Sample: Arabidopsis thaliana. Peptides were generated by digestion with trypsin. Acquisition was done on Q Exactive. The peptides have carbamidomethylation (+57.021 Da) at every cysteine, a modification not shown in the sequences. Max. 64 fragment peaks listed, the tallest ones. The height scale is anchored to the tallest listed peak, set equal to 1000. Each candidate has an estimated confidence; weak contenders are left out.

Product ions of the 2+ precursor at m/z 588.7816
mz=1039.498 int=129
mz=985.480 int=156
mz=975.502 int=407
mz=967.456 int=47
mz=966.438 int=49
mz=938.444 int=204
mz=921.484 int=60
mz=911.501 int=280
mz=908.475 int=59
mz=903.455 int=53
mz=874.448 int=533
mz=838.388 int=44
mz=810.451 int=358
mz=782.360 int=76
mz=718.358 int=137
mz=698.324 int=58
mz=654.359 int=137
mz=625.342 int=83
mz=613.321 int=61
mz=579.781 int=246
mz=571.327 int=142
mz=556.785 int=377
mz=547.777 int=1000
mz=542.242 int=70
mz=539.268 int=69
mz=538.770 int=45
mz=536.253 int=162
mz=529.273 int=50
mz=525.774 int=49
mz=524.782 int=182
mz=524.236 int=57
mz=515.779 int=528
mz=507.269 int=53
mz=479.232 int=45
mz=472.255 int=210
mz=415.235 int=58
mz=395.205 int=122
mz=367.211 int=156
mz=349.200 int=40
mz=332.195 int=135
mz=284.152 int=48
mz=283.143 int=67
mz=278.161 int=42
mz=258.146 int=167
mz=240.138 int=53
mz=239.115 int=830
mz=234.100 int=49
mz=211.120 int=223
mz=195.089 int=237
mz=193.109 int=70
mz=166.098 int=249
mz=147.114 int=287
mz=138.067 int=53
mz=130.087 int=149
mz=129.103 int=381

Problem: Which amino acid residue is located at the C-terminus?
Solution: Lysine, symbol K.

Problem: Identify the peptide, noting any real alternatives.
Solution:
* HTGVM[Oxidation]VGM[Oxidation]GQK [0.99]

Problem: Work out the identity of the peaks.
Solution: 147.114 [y(1)], 332.195 [y(3)], 479.232 [y(4)], 536.253 [y(5)], 782.360 [y(7)], 938.444 [y(9)], 1039.498 [y(10)], 239.115 [b(2)], 395.205 [b(4)], 542.242 [b(5)], 129.103 [y(1)-H2O], 130.087 [y(1)-NH3], 258.146 [y(2)-NH3], 415.235 [y(4)-CH4SO], 472.255 [y(5)-CH4SO], 571.327 [y(6)-CH4SO], 718.358 [y(7)-CH4SO], 874.448 [y(9)-CH4SO], 975.502 [y(10)-CH4SO], 524.236 [b(5)-H2O], 838.388 [b(9)-CH4SO], 211.120 [a(2)], 367.211 [a(4)], 556.785 [precursor-CH4SO²⁺], 579.781 [precursor-H2O²⁺]